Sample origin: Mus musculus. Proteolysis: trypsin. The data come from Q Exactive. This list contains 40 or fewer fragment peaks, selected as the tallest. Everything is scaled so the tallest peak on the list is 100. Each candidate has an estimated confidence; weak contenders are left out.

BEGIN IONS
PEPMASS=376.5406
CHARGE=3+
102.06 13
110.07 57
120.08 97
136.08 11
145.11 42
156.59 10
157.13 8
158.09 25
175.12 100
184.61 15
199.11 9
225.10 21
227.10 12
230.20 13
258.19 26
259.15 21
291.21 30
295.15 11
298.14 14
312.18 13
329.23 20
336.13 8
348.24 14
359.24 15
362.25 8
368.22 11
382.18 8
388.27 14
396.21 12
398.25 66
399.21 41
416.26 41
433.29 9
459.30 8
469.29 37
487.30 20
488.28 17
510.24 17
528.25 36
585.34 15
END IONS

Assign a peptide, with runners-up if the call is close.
{"[iTRAQ4plex]-NHFPEALR": "almost certain, 99%"}

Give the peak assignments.
175.12: y1
120.08: imm F
110.07: imm H
145.11: tag ion
158.09: y1-NH3
259.15: b1
488.28: y4
359.24: y3
585.34: y5
298.14: internal-PEA
102.06: imm E
396.21: b2
368.22: a2
382.18: internal-HFP

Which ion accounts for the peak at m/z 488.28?
At m/z 488.28 the ion is y4, which denotes the last 4 residues (EALR), charge 1+.

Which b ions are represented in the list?
b1 and b2.